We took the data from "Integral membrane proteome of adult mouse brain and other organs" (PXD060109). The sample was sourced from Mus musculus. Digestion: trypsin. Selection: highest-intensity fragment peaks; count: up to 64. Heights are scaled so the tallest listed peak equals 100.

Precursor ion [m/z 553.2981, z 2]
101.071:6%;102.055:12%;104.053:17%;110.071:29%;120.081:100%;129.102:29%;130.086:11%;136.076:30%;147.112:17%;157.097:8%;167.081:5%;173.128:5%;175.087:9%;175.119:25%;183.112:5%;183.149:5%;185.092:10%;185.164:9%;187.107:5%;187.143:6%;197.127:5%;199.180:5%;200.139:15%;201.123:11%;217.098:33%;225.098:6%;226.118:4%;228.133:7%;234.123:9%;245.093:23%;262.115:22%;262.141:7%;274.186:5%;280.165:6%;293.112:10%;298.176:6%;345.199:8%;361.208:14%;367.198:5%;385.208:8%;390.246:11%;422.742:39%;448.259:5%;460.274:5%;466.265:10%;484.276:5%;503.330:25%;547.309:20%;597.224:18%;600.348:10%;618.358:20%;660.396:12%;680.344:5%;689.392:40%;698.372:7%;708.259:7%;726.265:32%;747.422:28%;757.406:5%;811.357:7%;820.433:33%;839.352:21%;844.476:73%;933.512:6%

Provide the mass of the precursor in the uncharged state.
Result 1104.582 Da; calc: (m/z − 1.00728) × 2.

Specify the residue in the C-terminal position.
K, lysine.

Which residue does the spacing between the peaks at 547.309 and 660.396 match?
Here the gap is 113.087, a match for leucine or isoleucine (L/I) with its residue mass of 113.084.

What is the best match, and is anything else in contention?
FNPSLSVVDK - secure, 99%

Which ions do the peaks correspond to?
- imm(F), 120.081
- y1-H2O+, 129.102
- y1-NH3+, 130.086
- y1+, 147.112
- a2+, 234.123
- b2-NH3+, 245.093
- b2+, 262.115
- y2+, 262.141
- int PSL-H2O, 280.165
- int PSL, 298.176
- y3+, 361.208
- int PSLS, 385.208
- y8++, 422.742
- y4+, 460.274
- int PSLSV, 484.276
- y5+, 547.309
- y6+, 660.396
- y7+, 747.422
- y8+, 844.476
Probable co-eluting peptide: HSEQDELMADISKR, charge 3, m/z 553.60; its peaks: y1+ 175.119, b2+ 225.098, y3+ 390.246, y4+ 503.330, b5+ 597.224, y5+ 618.358, y6+ 689.392, b6+ 726.265, y7+ 820.433, b7+ 839.352, y8+ 933.512